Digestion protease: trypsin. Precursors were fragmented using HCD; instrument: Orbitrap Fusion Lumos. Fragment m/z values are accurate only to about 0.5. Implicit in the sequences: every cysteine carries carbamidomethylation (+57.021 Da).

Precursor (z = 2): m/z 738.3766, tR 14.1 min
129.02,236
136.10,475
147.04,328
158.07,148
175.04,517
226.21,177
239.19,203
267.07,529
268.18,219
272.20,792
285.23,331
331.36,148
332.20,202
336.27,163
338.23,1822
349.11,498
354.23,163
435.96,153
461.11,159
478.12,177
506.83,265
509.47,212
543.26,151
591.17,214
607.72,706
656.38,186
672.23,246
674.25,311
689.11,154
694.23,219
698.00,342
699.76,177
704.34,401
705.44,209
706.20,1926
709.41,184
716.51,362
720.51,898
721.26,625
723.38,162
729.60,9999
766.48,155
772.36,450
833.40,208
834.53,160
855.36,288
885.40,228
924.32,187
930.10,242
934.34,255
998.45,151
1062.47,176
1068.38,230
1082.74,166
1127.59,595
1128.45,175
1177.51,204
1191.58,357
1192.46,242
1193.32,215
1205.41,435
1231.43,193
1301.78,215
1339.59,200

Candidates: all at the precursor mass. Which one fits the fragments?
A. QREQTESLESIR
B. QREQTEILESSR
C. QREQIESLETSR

B fits best. Counting the matched b and y ions gives 10 for A, 17 for B and 9 for C.

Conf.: 99%
Peak identities: 729.60 -> parent-H2O 2+; 1127.59 -> b9; 267.07 -> b2-H2O; 175.04 -> y1; 349.11 -> y3; 772.36 -> b6; 704.34 -> y6; 1191.58 -> y10; 285.23 -> b2; 674.25 -> y11 2+; 934.34 -> y8; 1192.46 -> y10 M+1; 885.40 -> b7; 591.17 -> y5; 705.44 -> y6 M+1; 833.40 -> y7; 332.20 -> y3-NH3; 1128.45 -> b9 M+1